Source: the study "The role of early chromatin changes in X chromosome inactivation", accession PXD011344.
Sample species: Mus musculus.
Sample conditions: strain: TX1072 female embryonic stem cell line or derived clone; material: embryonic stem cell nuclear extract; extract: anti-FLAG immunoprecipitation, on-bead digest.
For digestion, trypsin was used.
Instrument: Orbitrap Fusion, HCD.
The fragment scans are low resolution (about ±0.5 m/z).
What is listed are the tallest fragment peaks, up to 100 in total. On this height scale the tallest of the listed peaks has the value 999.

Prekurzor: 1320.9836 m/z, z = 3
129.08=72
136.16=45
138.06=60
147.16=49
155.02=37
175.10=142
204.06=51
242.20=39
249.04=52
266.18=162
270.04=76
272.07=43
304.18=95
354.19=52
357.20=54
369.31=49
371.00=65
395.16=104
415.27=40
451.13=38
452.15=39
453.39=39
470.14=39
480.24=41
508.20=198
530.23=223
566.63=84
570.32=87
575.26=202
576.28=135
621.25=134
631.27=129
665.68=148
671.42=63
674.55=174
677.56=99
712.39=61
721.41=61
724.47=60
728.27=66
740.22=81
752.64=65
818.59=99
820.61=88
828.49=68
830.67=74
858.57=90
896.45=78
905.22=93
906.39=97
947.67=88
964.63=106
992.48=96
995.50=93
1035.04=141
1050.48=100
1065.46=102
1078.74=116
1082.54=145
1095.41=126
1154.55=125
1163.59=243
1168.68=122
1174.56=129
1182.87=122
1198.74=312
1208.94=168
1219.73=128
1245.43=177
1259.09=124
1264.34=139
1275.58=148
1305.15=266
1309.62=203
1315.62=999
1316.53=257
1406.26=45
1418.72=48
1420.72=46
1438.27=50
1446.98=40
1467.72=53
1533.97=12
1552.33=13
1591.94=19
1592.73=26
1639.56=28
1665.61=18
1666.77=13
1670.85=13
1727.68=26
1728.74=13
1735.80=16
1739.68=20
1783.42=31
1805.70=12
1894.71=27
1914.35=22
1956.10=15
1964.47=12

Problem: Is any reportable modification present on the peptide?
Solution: Nope.

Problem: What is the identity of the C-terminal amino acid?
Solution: R (arginine).

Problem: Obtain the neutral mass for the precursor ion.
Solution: The value is 3959.929 Da, the product of (m/z − 1.00728) and 3.

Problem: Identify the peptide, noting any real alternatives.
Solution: HQELLSQQQNFIVATQSAQSFLDQHSHNLTPEER (0.99)

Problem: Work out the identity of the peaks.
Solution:
* 175.10 = y(1)
* 304.18 = y(2)
* 530.23 = y(4)
* 631.27 = y(5)
* 858.57 = y(7)
* 995.50 = y(8)
* 1082.54 = y(9)
* 674.55 = y(11)++
* 1198.74 = y(21)++
* 1275.58 = y(33)+++
* 266.18 = b(2)
* 395.16 = b(3)
* 508.20 = b(4)
* 621.25 = b(5)
* 677.56 = b(11)++
* 415.27 = y(3)-H2O
* 1065.46 = y(9)-NH3
* 249.04 = b(2)-NH3
* 480.24 = a(4)

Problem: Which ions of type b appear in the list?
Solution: b2, b3, b4, b5 and b11.